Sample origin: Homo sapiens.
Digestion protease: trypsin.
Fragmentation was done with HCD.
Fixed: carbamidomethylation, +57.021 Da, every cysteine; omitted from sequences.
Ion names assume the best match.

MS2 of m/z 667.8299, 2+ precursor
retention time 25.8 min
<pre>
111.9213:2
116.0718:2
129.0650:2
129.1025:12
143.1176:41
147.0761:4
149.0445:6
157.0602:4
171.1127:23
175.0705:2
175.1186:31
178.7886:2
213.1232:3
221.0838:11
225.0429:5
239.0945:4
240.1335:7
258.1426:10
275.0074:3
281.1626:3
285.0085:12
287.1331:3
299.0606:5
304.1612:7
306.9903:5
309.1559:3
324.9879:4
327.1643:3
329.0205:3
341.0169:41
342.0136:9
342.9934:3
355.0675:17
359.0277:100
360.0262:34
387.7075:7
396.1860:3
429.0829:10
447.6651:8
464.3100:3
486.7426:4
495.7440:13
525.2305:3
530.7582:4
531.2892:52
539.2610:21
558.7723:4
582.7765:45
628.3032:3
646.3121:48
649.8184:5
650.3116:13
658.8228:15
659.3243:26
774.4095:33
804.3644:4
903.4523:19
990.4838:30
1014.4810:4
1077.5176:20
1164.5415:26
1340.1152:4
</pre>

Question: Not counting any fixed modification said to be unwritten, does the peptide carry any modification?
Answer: Modifications to report: none.

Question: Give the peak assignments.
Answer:
  175.1186 y1 +R
  304.1612 y2 +E
  531.2892 y4 +NI
  646.3121 y5 +D
  774.4095 y6 +K
  387.7075 y6++
  903.4523 y7 +E
  990.4838 y8 +S
  495.7440 y8++
  1077.5176 y9 +S
  539.2610 y9++
  1164.5415 y10 +S
  582.7765 y10++
  171.1127 b2 +GL
  258.1426 b3 +S
  804.3644 b8
  287.1331 y2-NH3
  628.3032 y5-H2O
  486.7426 y8-H2O++
  240.1335 b3-H2O
  327.1643 b4-H2O
  1014.4810 b10-NH3
  143.1176 a2
  658.8228 p-H2O++
  147.0761 SS-CO internal
  157.0602 SS-H2O internal
  175.0705 SS internal

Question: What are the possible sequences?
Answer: GLSSSEKDNIER
ID confidence: 0.99

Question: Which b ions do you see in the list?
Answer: b2, b3 and b8.